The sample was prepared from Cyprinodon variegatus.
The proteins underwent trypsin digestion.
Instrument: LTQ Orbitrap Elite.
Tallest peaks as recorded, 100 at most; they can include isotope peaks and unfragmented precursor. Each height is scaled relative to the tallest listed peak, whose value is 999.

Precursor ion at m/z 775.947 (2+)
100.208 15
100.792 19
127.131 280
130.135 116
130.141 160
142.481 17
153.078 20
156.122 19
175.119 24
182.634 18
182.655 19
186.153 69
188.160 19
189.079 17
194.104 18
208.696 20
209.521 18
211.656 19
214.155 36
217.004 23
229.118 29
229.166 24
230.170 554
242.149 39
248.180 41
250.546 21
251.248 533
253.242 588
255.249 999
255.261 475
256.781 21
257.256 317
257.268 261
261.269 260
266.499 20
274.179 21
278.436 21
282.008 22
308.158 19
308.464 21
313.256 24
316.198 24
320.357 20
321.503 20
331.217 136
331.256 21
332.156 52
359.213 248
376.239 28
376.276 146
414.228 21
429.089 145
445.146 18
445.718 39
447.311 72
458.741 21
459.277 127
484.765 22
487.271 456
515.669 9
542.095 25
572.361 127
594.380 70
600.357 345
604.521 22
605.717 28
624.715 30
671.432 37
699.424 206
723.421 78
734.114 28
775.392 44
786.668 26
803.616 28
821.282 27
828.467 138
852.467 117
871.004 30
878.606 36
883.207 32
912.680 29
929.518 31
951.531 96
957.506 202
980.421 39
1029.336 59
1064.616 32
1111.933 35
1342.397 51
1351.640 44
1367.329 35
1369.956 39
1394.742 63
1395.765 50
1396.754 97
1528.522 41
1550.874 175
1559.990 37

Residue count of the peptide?
A total of 9 residues.

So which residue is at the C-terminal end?
Lysine, symbol K.

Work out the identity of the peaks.
376.276 y1 +K[TMT6plex]; 447.311 y2 +A; 594.380 y3 +F; 723.421 y4 +E; 852.467 y5 +E; 951.531 y6 +V; 1064.616 y7 +I; 359.213 b1 +[TMT6plex]-E; 487.271 b2 +Q; 600.357 b3 +I; 699.424 b4 +V; 828.467 b5 +E; 957.506 b6 +E; 331.217 a1; 459.277 a2; 572.361 a3; 671.432 a4; 929.518 a6; 1550.874 precursor; 230.170 intact tag; 127.131 reporter; 130.135 reporter; 130.141 reporter

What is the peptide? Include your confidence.
1. [TMT6plex]-EQIVEEFAK[TMT6plex] [99%]